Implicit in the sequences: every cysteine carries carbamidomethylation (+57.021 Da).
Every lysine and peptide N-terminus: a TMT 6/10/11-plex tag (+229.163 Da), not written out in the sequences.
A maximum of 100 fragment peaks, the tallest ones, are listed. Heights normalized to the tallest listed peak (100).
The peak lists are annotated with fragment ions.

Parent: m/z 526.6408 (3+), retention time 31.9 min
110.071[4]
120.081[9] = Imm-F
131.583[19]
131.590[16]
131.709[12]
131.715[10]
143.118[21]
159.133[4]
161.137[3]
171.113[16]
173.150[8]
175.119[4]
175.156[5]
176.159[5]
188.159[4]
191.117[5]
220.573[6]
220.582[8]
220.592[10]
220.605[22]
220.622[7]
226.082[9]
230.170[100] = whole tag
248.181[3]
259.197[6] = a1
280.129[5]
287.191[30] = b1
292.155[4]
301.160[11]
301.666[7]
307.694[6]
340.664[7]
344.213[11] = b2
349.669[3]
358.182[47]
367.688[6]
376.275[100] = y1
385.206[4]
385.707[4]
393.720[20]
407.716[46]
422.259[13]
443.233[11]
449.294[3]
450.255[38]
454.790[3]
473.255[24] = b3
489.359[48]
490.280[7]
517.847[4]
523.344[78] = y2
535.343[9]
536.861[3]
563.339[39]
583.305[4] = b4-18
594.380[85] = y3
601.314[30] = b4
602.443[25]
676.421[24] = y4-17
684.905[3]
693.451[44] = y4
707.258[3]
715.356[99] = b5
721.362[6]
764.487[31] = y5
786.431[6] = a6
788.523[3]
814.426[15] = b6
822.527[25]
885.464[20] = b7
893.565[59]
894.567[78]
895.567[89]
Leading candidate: GGEQNVAVAFK - 99%
PTMs: only the fixed ones; Monoisotopic mass: 1576.8979 Da; Error: +1.7 ppm; Explained intensity: 46%; Backbone bonds with an ion: 10 of 10; Measured neutral mass: 1576.901 Da; Order taken from the database: none

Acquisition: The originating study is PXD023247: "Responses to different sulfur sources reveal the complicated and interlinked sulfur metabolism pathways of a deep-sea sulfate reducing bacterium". The material is from Oceanidesulfovibrio marinus. The sample: run type: fraction series; strain: CS1; material: cells. Cleavage enzyme: trypsin. Spectra were acquired by HCD fragmentation; the instrument was Q Exactive Plus.